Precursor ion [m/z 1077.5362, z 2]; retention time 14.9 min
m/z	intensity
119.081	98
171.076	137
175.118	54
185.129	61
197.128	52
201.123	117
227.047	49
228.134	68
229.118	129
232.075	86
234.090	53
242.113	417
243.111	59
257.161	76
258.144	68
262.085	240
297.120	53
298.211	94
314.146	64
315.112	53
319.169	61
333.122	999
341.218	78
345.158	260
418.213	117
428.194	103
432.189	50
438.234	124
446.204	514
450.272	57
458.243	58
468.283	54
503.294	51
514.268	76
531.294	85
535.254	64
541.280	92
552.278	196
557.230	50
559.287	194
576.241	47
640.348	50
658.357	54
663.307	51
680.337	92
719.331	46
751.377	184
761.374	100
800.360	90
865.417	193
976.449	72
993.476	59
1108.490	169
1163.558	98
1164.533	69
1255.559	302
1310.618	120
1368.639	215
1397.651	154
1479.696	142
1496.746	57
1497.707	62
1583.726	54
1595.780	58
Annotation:
y3 438.234
y4 552.278
y5 680.337
y6 751.377
y7 865.417
y8 993.476
y9 1108.490
y10 1255.559
y11 1368.639
y13 1595.780
b2 262.085
b3 333.122
b4 446.204
b5 559.287
b6 658.357
y2-H2O 257.161
y2-NH3 258.144
y4-NH3 535.254
y5-NH3 663.307
y8-NH3 976.449
y12-NH3 1479.696
b3-H2O 315.112
b4-H2O 428.194
b5-H2O 541.280
b6-H2O 640.348
a2 234.090
a4 418.213
a5 531.294
AL internal 185.129
VQ internal 228.134
C(cam)A internal 232.075
ALL internal 298.211
QNA internal 314.146
LVQ internal 341.218
C(cam)AL internal 345.158
C(cam)ALL internal 458.243
Hits:
  TC(cam)ALLVQLFDQNAQNYQK (high)
PTMs: carbamidomethylation on C2 | Chemical formula: C94H148N26O30S | Mass error: +0.1 ppm | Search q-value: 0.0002

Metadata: Sample details: material: cells. Enzymatic digestion was performed using trypsin. The mass spectrometer was Orbitrap Fusion Lumos.